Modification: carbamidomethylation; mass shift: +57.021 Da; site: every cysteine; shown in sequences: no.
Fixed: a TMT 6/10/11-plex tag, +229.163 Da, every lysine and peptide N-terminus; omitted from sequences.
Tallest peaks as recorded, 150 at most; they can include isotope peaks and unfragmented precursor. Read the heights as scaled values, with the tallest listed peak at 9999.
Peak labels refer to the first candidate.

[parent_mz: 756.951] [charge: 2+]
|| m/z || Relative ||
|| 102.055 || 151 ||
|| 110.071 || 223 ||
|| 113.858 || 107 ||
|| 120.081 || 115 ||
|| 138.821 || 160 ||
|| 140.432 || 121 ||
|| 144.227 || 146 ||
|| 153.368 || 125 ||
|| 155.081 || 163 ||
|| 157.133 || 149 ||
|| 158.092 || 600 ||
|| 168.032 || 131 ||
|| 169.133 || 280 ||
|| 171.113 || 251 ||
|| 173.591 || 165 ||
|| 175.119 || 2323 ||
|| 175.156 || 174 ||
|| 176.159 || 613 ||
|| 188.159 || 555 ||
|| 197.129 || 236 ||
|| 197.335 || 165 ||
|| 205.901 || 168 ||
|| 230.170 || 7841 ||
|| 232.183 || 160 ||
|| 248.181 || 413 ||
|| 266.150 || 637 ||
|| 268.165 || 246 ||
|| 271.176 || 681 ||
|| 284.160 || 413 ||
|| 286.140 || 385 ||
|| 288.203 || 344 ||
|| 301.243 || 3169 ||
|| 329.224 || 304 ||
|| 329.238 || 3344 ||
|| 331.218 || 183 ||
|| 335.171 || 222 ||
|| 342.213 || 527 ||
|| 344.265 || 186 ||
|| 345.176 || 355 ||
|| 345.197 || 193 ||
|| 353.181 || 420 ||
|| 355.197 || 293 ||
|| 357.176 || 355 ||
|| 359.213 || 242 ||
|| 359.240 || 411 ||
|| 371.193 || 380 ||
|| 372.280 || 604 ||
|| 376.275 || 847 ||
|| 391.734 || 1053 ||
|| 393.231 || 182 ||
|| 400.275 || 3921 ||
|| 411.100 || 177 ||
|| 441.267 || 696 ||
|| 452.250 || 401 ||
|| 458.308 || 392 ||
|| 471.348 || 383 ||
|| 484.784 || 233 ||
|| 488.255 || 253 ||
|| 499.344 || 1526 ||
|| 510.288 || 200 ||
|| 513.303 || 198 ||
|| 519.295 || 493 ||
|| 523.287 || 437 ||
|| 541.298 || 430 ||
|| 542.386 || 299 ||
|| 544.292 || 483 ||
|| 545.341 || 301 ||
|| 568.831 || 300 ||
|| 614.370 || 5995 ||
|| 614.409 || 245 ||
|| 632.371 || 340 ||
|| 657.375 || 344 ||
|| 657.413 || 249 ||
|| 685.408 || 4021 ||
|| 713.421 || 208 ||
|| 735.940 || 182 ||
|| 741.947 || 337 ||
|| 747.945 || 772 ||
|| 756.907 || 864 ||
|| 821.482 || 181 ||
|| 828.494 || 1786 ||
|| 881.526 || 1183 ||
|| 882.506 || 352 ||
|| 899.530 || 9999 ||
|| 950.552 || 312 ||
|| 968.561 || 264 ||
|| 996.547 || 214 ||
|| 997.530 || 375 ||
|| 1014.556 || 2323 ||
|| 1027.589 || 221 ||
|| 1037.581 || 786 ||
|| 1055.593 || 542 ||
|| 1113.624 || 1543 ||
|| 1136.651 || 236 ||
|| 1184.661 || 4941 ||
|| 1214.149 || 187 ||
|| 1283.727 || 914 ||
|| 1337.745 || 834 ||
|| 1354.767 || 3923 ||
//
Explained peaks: 158.092 y1-NH3; 169.133 int PV-CO; 171.113 int AV; 175.119 y1; 197.129 int PV; 230.170 whole tag; 266.150 int PVS-H2O; 268.165 int APV; 271.176 y2-NH3; 284.160 int PVS; 286.140 int AVD; 288.203 y2; 301.243 a1; 329.238 b1; 342.213 y3-NH3; 345.176 int SSVA; 355.197 int APVS; 357.176 int AVDA; 359.240 y3; 371.193 int PVSS; 372.280 a2; 400.275 b2; 441.267 y9-H2O²⁺; 458.308 y4; 471.348 a3; 499.344 b3; 541.298 int PVSSVA; 545.341 y5; 614.370 b4; 632.371 y6; 657.413 a5; 685.408 b5; 747.945 parent-H2O²⁺; 828.494 y8; 881.526 b7; 882.506 y9-NH3; 899.530 y9; 950.552 b8-H2O; 968.561 b8; 996.547 y10-H2O; 997.530 y10-NH3; 1014.556 y10; 1037.581 b9-H2O; 1055.593 b9; 1113.624 y11; 1136.651 b10-H2O; 1184.661 y12
Best hit: VAVDAPVSSVALR (confidence 99%)
Mods: only the fixed ones | Monoisotopic mass: 1511.8874 Da | Intensity explained: 77% | Backbone bonds with an ion: 11 of 12 | Source protein: Regucalcin (Rgn, Q64374) | Observed mass: 1511.887 Da | Order not shown by the fragments: P6-V7

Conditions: Sample: Mus musculus. Organ cryosections UV-crosslinked (254 nm) or not, lysed, poly(A) RNPs captured on LNA2.T beads and RNase-eluted; SP3 digestion, TMT10plex labelling, high-pH fractionation; nano-LC C18 on Orbitrap Fusion Lumos, positive DDA. Sample conditions: strain: C57BL/6J; genotype: wild type. The peptides come from proteins digested with trypsin. The measurements were made on Orbitrap Fusion Lumos.